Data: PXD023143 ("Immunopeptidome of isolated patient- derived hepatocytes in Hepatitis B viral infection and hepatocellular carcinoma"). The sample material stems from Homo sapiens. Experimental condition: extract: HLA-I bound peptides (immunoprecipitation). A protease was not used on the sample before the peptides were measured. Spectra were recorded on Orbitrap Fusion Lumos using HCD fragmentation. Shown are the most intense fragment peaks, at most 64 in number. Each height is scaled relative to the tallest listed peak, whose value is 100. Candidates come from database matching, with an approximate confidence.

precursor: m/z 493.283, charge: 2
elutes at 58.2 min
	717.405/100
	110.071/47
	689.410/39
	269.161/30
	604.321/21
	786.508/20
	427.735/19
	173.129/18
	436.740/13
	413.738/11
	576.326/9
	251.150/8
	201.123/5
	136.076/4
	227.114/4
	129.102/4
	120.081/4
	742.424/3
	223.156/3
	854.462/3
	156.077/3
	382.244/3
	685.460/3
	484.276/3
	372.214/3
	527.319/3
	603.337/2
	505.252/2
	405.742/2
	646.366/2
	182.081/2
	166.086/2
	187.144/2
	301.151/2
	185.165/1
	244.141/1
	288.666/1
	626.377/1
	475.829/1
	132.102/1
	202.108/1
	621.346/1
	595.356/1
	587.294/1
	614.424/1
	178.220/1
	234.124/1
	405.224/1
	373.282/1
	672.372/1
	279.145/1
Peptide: SRFGGVLHL
Confidence: 99%
Calculated mass: 984.5505 Da | Cleavages seen: 6 of 8 | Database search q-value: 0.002 | Taxon: Homo sapiens | Order not fixed by the main ion series: S1-R2
Annotation:
110.071	imm. H
120.081	imm. F
132.102	y1
227.114	b2-NH3
244.141	b2
251.150	y2-H2O
269.161	y2
382.244	y3
427.735	b8++
484.276	prec-H2O++
505.252	b5
576.326	a6
587.294	b6-NH3
595.356	y6
604.321	b6
689.410	a7
717.405	b7
742.424	y7
854.462	b8